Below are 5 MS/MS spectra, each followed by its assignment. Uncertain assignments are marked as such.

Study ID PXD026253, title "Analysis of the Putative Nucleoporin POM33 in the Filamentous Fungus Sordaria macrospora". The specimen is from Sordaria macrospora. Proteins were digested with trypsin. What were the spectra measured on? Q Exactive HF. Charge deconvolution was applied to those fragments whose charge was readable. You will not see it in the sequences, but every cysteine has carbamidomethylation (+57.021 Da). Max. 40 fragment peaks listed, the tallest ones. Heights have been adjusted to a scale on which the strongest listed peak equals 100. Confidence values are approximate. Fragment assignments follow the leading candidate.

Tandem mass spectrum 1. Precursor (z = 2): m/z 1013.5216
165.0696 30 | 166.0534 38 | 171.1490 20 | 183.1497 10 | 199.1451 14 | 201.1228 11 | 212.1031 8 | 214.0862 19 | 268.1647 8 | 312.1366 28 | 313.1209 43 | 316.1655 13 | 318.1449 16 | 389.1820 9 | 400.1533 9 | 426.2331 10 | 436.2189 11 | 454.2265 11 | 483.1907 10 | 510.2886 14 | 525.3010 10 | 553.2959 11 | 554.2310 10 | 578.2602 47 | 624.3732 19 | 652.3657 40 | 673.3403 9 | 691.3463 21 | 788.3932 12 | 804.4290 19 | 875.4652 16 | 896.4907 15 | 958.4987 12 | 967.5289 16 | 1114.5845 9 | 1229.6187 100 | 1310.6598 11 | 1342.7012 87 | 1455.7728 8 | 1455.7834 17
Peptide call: no reliable match

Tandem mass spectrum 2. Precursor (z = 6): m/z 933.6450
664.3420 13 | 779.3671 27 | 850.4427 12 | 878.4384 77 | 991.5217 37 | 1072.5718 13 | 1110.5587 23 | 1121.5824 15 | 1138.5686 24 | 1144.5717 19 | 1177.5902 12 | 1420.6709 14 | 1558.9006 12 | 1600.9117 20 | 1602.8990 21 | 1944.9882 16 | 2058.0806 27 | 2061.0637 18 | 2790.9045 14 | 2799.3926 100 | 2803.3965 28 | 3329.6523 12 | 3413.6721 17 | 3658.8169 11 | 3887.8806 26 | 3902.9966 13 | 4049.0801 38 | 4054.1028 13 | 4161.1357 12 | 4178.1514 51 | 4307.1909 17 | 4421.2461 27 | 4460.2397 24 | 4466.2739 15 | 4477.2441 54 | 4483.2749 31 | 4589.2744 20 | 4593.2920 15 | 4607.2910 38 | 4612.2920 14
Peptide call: unidentified

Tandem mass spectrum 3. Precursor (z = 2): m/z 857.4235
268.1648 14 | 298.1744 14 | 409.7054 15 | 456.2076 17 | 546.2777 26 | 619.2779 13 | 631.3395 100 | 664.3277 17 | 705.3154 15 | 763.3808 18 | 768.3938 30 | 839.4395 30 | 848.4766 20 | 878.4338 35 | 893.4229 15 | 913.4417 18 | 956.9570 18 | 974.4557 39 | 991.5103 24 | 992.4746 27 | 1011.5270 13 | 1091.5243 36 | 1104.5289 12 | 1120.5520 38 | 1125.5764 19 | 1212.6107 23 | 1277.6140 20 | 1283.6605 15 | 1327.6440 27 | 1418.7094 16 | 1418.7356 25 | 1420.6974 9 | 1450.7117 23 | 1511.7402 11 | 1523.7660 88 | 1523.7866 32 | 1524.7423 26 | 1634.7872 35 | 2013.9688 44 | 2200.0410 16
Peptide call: none found

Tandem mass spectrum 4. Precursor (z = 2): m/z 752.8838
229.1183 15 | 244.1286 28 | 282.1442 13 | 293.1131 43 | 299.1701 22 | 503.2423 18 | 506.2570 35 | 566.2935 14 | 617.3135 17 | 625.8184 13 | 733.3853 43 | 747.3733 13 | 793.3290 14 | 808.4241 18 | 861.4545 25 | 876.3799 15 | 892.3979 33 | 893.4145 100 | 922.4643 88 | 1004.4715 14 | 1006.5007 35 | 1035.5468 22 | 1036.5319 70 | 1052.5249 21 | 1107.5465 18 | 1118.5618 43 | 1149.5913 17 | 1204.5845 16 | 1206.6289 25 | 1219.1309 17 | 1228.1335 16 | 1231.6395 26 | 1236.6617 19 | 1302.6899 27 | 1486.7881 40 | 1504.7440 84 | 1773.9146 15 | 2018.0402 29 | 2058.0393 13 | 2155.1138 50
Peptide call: no reliable match

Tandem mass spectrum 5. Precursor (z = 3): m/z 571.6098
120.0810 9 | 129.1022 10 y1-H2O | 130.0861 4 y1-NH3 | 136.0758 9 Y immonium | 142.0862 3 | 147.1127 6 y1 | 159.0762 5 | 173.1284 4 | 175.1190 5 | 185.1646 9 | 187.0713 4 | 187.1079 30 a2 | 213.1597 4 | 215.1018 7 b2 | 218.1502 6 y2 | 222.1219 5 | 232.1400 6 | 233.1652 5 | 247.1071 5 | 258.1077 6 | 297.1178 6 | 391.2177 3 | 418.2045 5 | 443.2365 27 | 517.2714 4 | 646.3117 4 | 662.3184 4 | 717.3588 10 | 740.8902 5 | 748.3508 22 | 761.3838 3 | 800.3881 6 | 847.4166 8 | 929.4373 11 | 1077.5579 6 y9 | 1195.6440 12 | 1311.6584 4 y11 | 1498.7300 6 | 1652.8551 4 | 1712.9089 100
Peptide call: DVDAAYM(ox)NKVELEAK selected as M+1
Reliability: 75%